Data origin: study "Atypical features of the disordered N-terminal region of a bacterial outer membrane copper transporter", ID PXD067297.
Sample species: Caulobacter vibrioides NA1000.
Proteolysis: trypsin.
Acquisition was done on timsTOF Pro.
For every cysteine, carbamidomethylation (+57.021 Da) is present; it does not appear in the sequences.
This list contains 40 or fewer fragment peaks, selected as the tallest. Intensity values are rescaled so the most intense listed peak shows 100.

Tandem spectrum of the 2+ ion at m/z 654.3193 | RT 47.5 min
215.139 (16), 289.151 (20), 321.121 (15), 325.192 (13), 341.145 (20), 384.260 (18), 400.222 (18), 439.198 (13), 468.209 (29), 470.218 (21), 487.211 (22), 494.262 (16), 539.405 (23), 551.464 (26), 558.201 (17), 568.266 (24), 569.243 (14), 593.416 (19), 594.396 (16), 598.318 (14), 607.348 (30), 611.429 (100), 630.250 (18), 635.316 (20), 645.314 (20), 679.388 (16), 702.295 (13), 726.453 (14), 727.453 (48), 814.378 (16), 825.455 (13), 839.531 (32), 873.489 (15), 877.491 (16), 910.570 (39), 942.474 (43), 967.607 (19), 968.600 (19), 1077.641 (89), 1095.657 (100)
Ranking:
1. YGFDFALSM[Oxidation]IK | probable
Modifications: oxidation on M9 | Calculated monoisotopic mass: 1306.6268 Da | Precursor mass error: -2.1 ppm | Share of listed intensity explained: 11% | Source protein: Pyrimidine monooxygenase RutA (rutA, B8H1Q4) | Protein positions: 40-50 | Organism: Caulobacter vibrioides | Neutral mass: 1306.624 Da | Order not shown by the fragments: Y1-D4, S8-K11
Fragment ions:
215.139 16 ?
289.151 20 ?
321.121 15 ?
325.192 13 ?
341.145 20 ?
384.260 18 ?
400.222 18 ?
439.198 13 ?
468.209 29 ?
470.218 21 ?
487.211 22 ?
494.262 16 y(4)+
539.405 23 ?
551.464 26 ?
558.201 17 ?
568.266 24 ?
569.243 14 ?
593.416 19 ?
594.396 16 ?
598.318 14 ?
607.348 30 y(5)+
611.429 100 ?
630.250 18 b(5)+
635.316 20 ?
645.314 20 parent-H2O++
679.388 16 ?
702.295 13 ?
726.453 14 ?
727.453 48 ?
814.378 16 b(7)+
825.455 13 y(7)+
839.531 32 ?
873.489 15 ?
877.491 16 ?
910.570 39 ?
942.474 43 ?
967.607 19 ?
968.600 19 ?
1077.641 89 ?
1095.657 100 ?